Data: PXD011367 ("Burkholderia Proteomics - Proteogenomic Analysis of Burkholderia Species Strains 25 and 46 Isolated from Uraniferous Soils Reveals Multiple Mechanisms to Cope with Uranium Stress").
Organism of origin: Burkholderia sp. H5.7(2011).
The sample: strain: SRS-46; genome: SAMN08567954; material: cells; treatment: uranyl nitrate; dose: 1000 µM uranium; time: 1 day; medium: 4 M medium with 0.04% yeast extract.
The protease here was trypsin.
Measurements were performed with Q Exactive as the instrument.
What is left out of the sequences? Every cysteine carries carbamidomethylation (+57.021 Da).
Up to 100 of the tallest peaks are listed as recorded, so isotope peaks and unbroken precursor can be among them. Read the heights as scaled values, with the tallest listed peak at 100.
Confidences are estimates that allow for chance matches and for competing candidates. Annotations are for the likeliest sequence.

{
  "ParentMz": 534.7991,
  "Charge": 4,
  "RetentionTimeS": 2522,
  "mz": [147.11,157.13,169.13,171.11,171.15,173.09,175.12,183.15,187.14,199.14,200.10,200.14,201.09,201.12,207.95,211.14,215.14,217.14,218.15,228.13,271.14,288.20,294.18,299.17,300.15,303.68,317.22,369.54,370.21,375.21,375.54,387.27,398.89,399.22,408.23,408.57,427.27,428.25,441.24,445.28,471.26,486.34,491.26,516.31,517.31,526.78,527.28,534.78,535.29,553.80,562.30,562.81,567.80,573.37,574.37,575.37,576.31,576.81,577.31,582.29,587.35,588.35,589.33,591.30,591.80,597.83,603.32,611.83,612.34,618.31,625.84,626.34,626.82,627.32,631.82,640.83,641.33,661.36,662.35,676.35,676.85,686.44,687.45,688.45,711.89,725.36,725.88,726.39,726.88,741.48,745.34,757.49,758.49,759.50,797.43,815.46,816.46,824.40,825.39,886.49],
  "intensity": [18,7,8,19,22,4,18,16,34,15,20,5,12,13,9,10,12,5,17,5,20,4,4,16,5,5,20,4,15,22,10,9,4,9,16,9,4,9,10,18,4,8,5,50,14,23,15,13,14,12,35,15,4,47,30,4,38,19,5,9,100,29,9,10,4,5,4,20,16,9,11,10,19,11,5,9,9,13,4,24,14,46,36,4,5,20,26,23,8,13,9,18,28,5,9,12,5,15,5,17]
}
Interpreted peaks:
y1 147.11
y2 218.15
y3 317.22
y4 445.28
y5 516.31
y6 587.35
y6^2 294.18
y8 815.46
y8^2 408.23
y9 886.49
b2 211.14
b6 725.36
b8^2 491.26
b9^2 526.78
b10^2 576.31
b11^2 625.84
b12^2 661.36
b12^3 441.24
b13^2 725.88
y2-H2O 200.14
y2-NH3 201.12
y4-H2O 427.27
y4-NH3 428.25
b10-NH3^2 567.80
a2 183.15
internal AAQ 271.14
internal QAV 299.17
internal VAE 300.15
internal VAAQ 370.21
internal VVAE 399.22
y5 M+1 517.31
b9^2 M+1 527.28
b10^2 M+1 576.81
b10^2 M+2 577.31
y6 M+1 588.35
b11^2 M+1 626.34
b13^2 M+1 726.39
y8 M+1 816.46
Top hit: PLNREDKQAVVAEVAAQVAK
Chance of being right: 99%
Molecular formula: C92H158N28O30 | Monoisotopic mass: 2135.1699 Da | Intensity explained: 45% | Cleavages seen: 14 of 19 | Measured neutral mass: 2135.167 Da